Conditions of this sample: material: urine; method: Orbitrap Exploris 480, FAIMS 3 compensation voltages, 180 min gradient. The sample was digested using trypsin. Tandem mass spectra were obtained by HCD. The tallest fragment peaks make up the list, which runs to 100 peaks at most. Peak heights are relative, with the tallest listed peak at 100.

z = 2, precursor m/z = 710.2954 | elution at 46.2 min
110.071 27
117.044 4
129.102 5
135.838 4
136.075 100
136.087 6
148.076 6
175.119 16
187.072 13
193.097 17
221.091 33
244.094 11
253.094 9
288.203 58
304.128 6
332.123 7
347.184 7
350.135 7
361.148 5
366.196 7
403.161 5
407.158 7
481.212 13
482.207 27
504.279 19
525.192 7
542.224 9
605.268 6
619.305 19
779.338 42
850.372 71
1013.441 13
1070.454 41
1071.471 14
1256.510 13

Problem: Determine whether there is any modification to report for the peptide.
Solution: Yes, record carbamidomethylation on C7.

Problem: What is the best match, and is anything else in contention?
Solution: {"YGEGYAC(cam)DTDLR": "99%"}

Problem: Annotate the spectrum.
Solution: y1 = 175.119 | y2 = 288.203 | y4 = 504.279 | y5 = 619.305 | y6 = 779.338 | y7 = 850.372 | y8 = 1013.441 | y9 = 1070.454 | y11 = 1256.510 | b2 = 221.091 | b3 = 350.135 | b4 = 407.158 | b3-H2O = 332.123 | a2 = 193.097 | int. GE = 187.072 | int. GEG = 244.094 | Y immonium = 136.075

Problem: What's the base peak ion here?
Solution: The ion observed at m/z 136.075 is Y immonium. It represents the immonium ion of tyrosine.